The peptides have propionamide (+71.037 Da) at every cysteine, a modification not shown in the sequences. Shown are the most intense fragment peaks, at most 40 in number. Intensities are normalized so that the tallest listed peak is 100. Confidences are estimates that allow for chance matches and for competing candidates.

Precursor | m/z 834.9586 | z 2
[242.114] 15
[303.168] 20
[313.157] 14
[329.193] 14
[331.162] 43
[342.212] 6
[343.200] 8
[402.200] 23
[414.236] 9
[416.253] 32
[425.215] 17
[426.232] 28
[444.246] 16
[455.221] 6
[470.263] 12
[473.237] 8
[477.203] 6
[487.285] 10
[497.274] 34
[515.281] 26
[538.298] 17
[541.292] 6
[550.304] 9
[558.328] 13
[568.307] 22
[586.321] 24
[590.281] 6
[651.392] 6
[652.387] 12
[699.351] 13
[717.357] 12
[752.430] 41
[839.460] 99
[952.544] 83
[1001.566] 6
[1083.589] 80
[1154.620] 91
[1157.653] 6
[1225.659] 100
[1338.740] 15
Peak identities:
- 1225.659: y11
- 839.460: y7
- 1154.620: y10
- 952.544: y8
- 1083.589: y9
- 331.162: b4
- 752.430: y6
- 497.274: b6-H2O
- 416.253: a5
- 426.232: b5-H2O
- 515.281: b6
- 586.321: b7
- 568.307: b7-H2O
- 303.168: a4
- 538.298: y4
- 425.215: y3
- 444.246: b5
- 242.114: b3-H2O
- 1338.740: y12
- 558.328: a7
- 699.351: b8-H2O
- 717.357: b8
- 487.285: a6
- 343.200: internal TGAI
- 651.392: y5
Best hit: TTGAIAAMLSTILYSR - very strong, 99%
Error: +6.6 ppm
Share of listed intensity explained: 86%
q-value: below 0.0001
Taxon: Homo sapiens
Precursor neutral mass: 1667.903 Da
Specificity: one end was not made by the enzyme
Order taken from the database: T1-A4, Y14-R16

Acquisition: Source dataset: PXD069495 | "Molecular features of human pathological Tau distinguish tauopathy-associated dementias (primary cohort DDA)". organism=Homo sapiens. Experimental condition: material: cerebral cortex; clinical group: chronic traumatic encephalopathy; extract: sarkosyl-insoluble fraction. The protease used was trypsin. Tandem mass spectra were obtained on timsTOF Pro.